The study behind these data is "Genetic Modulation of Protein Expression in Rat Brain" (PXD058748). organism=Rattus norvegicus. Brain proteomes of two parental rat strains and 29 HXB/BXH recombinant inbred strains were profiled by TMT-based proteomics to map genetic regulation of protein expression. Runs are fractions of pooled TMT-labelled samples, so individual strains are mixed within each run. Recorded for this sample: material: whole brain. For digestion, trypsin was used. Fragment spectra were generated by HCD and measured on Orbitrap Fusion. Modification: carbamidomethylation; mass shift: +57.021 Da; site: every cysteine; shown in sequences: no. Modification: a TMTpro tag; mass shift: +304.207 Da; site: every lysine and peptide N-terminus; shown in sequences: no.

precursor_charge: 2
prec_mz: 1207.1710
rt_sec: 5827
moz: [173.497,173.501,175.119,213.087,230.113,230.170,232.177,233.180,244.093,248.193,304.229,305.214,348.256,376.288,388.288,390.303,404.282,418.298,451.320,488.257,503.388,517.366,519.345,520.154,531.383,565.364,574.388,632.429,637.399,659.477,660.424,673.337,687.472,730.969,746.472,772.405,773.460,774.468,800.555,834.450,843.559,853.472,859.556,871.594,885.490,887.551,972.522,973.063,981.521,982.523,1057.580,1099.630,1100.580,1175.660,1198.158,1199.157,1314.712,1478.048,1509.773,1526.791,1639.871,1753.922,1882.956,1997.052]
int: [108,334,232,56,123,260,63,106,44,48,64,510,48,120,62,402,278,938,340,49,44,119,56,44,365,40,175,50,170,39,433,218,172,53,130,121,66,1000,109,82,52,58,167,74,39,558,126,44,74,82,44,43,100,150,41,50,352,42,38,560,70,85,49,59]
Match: LLENIPDTLQSLVGQQNAR 99%
Modifications: only the fixed ones
Precursor error: -0.9 ppm
Matched intensity: 64%
Taxon: Rattus norvegicus
Neutral mass: 2412.327 Da
Order not fixed by the main ion series: P6-D7, T8-L9, G14-Q15, Q16-A18
What each peak is: 175.119 [y1], 488.257 [y4], 673.337 [y6], 772.405 [y7], 885.490 [y8], 972.522 [y9], 1100.580 [y10], 1314.712 [y12], 1526.791 [y14], 1639.871 [y15], 1753.922 [y16], 1882.956 [y17], 418.298 [b1], 531.383 [b2], 660.424 [b3], 774.468 [b4], 887.551 [b5], 1099.630 [b7], 1509.773 [y14-NH3], 390.303 [a1], 503.388 [a2], 632.429 [a3], 746.472 [a4], 859.556 [a5], 1198.158 [precursor-H2O++], 213.087 [internal PD], 244.093 [internal EN], 305.214 [intact tag]